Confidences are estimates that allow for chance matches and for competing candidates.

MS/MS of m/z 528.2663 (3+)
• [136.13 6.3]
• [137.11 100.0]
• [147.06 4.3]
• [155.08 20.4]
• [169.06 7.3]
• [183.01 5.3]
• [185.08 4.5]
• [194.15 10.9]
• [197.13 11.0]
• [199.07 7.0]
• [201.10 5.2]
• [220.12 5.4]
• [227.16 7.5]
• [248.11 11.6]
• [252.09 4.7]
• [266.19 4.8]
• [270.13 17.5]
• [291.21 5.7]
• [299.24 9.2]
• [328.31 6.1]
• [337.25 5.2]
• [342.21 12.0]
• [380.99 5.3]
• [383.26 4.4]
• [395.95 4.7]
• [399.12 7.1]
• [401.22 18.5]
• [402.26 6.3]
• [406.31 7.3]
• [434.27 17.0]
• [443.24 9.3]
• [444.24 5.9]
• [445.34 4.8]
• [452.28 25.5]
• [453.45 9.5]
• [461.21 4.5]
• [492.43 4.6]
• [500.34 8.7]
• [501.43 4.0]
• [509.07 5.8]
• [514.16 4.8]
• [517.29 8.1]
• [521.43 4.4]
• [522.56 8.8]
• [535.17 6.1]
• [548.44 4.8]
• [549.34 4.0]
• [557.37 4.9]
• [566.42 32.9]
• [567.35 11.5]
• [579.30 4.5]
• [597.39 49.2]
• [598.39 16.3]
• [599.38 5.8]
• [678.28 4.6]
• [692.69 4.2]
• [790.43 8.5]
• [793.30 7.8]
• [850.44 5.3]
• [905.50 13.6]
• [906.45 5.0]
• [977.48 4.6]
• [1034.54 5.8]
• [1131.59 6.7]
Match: K[Label:13C(6)15N(2)]EADPEDGK[Label:13C(6)15N(2)]PVMDK[Label:13C(6)15N(2)] (99%)
Modifications: a heavy SILAC label on K1, a heavy SILAC label on K9 and a heavy SILAC label on K14
Molecular formula: C47[13C]18H107N11[15N]6O25S
Mass error: +0.0 ppm
Share of listed intensity explained: 66%
Bond coverage: 12 of 13
Observed mass: 1581.777 Da
Interpreted peaks:
155.08: y1 +K[Label:13C(6)15N(2)]
270.13: y2 +D
401.22: y3 +M
201.10: y3(2+)
500.34: y4 +V
597.39: y5 +P
299.24: y5(2+)
790.43: y7 +GK[Label:13C(6)15N(2)]
395.95: y7(2+)
905.50: y8 +D
1034.54: y9 +E
1131.59: y10 +P
566.42: y10(2+)
266.19: b2 +K[Label:13C(6)15N(2)]E
337.25: b3 +A
452.28: b4 +D
678.28: b6 +PE
793.30: b7 +D
850.44: b8 +G
137.11: y1-H2O
252.09: y2-H2O
383.26: y3-H2O
579.30: y5-H2O
248.11: b2-H2O
434.27: b4-H2O
522.56: precursor-H2O(3+)
402.26: y3 iso1
598.39: y5 iso1
906.45: y8 iso1

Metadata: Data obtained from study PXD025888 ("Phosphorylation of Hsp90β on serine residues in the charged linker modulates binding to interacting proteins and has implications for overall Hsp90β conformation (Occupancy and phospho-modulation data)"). Taxon: Homo sapiens. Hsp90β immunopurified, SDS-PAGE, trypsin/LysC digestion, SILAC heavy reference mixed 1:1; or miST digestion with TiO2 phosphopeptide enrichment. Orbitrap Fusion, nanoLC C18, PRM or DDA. The peptides were measured on Orbitrap Fusion. Expect fragment mass errors of up to 0.5 m/z.